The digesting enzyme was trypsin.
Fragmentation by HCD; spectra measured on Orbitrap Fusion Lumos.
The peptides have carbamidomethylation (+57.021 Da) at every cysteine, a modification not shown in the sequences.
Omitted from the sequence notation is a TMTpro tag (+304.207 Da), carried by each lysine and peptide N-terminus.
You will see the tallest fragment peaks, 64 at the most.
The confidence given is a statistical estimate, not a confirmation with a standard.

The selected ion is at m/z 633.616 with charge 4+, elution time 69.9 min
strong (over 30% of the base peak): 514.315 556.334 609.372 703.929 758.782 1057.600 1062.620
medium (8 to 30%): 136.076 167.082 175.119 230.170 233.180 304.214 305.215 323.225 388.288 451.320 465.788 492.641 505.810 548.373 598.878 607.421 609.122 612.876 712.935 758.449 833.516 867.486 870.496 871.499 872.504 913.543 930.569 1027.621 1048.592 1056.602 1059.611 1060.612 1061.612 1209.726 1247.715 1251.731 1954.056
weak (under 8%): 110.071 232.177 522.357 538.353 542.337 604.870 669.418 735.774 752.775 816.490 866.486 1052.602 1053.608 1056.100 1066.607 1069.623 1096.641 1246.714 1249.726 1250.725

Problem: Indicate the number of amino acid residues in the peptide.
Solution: 14 residues in total.

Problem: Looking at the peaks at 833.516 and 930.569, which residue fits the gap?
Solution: gap=97.053; residue=proline (P); residue mass=97.053

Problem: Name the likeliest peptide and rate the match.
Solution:
1. GKSETILS[+79.9663]PPPEKR (confidence 99%)

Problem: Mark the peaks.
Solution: 175.12 [y1], 607.42 [y2], 304.21 [y2^2], 833.52 [y4], 930.57 [y5], 465.79 [y5^2], 1027.62 [y6], 514.32 [y6^2], 505.81 [b4^2], 556.33 [b5^2], 612.88 [b6^2], 669.42 [b7^2], 816.49 [y4-NH3], 913.54 [y5-NH3], 1096.64 [y7-H3PO4], 1209.73 [y8-H3PO4], 703.93 [b8-H3PO4^2], 609.12 [p-H3PO4^4], 305.22 [intact tag]